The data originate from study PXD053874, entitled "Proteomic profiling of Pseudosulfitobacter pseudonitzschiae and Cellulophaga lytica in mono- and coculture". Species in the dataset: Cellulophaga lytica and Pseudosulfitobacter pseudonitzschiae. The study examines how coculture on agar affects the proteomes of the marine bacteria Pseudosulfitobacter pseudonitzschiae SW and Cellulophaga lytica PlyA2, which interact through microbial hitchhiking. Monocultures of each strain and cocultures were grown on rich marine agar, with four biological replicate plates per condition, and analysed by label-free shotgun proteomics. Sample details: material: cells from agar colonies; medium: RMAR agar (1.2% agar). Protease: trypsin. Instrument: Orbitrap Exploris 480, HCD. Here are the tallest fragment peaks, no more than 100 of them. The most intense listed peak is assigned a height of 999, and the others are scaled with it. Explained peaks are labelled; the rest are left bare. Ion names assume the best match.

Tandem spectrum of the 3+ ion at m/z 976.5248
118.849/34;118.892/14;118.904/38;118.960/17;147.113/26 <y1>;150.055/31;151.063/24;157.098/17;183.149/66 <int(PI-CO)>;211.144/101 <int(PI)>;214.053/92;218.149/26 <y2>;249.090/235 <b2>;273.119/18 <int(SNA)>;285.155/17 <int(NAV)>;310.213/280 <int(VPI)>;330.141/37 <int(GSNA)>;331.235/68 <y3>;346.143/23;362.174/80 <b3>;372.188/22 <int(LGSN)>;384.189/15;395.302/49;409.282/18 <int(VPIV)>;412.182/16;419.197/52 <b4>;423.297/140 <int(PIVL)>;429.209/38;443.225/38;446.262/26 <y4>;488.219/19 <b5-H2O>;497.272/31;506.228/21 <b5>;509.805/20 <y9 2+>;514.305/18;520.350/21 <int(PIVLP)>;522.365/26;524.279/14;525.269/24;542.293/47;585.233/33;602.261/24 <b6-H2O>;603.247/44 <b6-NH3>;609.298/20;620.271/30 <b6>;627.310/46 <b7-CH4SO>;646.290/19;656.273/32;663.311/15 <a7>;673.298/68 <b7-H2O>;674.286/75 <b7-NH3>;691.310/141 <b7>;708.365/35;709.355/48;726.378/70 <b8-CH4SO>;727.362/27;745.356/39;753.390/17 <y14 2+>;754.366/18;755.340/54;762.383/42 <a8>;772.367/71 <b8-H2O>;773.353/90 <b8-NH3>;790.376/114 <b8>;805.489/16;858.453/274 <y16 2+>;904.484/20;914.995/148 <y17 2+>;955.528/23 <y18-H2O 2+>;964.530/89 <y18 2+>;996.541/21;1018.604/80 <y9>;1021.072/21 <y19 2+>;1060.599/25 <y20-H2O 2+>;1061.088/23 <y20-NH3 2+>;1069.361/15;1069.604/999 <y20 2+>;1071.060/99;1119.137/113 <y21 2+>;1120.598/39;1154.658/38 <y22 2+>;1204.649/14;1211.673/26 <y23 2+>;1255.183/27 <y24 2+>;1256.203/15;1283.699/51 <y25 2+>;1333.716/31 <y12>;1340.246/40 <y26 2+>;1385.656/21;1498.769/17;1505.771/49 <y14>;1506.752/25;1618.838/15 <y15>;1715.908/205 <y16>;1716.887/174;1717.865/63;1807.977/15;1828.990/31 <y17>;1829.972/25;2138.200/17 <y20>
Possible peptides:
1. TM[Oxidation]LGSNAVPIVLPIGDEADFRGIVDLAK, 99%
Modified residues: oxidation on M2
Elemental formula: C130H215N33O41S
Intensity explained: 75%
Bond coverage: 19 of 27
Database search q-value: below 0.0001
Protein: Elongation factor G (fusA, F0REZ0)
Residues: 164-191
Order taken from the database: T1-M2, G15-D16, E17-D19, F20-V24